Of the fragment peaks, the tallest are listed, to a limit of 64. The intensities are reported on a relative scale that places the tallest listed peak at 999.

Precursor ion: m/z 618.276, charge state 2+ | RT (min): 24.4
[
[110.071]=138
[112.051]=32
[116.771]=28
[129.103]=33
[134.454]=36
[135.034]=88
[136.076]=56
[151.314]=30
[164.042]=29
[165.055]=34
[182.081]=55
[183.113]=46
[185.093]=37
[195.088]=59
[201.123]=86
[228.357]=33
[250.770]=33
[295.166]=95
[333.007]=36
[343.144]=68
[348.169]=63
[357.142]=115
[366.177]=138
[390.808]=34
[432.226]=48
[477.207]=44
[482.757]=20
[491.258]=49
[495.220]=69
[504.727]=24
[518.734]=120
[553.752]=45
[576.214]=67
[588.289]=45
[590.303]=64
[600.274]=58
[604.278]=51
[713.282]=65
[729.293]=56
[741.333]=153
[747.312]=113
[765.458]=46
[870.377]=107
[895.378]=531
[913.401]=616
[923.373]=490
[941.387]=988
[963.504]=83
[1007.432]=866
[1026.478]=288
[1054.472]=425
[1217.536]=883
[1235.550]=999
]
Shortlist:
- EVHEHDGHLY (confidence 99%)
Mods: none; Intensity explained: 63%; From protein: Adipocyte plasma membrane-associated protein (APMAP, Q9HDC9); Location: 390-399; Organism: Homo sapiens; Order taken from the database: none
Fragment assignments: 1235.550 -> p, 941.387 -> b8, 1007.432 -> y8, 923.373 -> b8-H2O, 1054.472 -> b9, 1026.478 -> a9, 741.333 -> y6, 366.177 -> b3, 110.071 -> imm(H), 518.734 -> b9-H2O(2+), 747.312 -> b6, 870.377 -> y7, 295.166 -> y2, 201.123 -> a2, 495.220 -> b4, 348.169 -> b3-H2O, 195.088 -> int GH, 729.293 -> b6-H2O, 136.076 -> imm(Y), 182.081 -> y1, 604.278 -> y5, 432.226 -> y3, 553.752 -> y9(2+), 477.207 -> b4-H2O

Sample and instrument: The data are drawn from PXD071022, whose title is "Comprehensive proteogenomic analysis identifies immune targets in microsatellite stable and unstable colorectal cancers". The sample derives from Homo sapiens. Recorded for this sample: material: primary tumor tissue (colon); clinical group: colorectal adenocarcinoma; extract: HLA class I peptides (W6/32 immunoprecipitation). The analysis was done without digesting the sample with a protease. Source instrument: Orbitrap Ascend.